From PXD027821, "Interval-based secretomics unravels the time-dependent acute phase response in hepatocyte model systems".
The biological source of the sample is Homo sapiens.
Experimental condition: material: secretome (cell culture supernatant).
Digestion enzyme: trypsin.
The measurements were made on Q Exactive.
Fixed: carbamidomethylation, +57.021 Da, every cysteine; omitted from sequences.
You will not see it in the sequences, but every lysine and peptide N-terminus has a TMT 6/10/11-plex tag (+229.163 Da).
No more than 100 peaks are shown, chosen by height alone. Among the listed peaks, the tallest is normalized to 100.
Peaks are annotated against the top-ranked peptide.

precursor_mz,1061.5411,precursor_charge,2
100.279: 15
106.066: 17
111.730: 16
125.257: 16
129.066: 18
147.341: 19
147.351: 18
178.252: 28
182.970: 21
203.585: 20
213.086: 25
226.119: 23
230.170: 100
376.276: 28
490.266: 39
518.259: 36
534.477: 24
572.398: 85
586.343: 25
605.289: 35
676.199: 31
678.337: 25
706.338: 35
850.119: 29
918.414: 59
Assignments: 376.28 [y1 +K], 572.40 [y3 +PV], 518.26 [b3 +GAC], 605.29 [b4 +S], 706.34 [b5 +T], 918.41 [b7 +PD], 490.27 [a3], 213.09 [int(PD)], 226.12 [int(PQ)], 230.17 [cleaved tag]
Ranking:
#1 GACSTPDMPQFEPVK - probable, 90%
PTMs: only the fixed ones | Precursor mass error: +1.7 ppm | Bonds covered: 6 of 14 | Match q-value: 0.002 | Organism: Homo sapiens | Observed mass: 2121.068 Da